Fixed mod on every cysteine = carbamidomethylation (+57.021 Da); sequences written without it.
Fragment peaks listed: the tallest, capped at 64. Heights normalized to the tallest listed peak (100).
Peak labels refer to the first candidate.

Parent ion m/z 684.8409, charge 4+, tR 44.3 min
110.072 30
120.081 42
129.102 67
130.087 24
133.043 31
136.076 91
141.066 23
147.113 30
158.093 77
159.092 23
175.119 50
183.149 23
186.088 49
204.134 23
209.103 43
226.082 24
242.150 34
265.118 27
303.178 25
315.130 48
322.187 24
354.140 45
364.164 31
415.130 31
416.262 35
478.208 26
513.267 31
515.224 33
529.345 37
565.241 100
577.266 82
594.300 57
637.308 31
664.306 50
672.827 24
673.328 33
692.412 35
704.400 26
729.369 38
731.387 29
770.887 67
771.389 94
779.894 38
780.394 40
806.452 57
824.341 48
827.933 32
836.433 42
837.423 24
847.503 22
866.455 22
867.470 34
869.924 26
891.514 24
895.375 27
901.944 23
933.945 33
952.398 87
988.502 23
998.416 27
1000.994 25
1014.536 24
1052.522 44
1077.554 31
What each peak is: {"147.113": "y1 +K", "204.134": "y2 +G", "364.164": "y3 +C", "478.208": "y4 +N", "565.241": "y5 +S", "664.306": "y6 +V", "824.341": "y7 +C", "895.375": "y8 +A", "952.398": "y9 +G", "869.924": "y16++", "594.300": "b5", "637.308": "b11++", "672.827": "b12++ +A", "729.369": "b13++ +L", "779.894": "b14++ +T", "836.433": "b15++ +L", "129.102": "y1-H2O", "130.087": "y1-NH3", "770.887": "b14-H2O++", "1077.554": "b20-H2O++", "242.150": "internal LGA", "110.072": "imm H", "133.043": "imm C(cam)", "673.328": "b12++ iso1", "771.389": "b14-H2O++ iso1", "780.394": "b14++ iso1"}
Peptide: VNHKDPHVAM[+15.9949]QALTLLGACVSNCGK (0.99)
Molecular formula: C114H190N36O36S3; Theoretical neutral mass: 2735.3306 Da; Precursor mass error: +1.4 ppm; Bond coverage: 16 of 24

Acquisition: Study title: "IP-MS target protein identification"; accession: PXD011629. Experimental condition: material: SDS-PAGE gel band of immunoprecipitate; treatment: immunoprecipitation with monoclonal antibody; extract: antibody pull-down, in-gel digest. Digested with trypsin. Peptide fragmentation: HCD.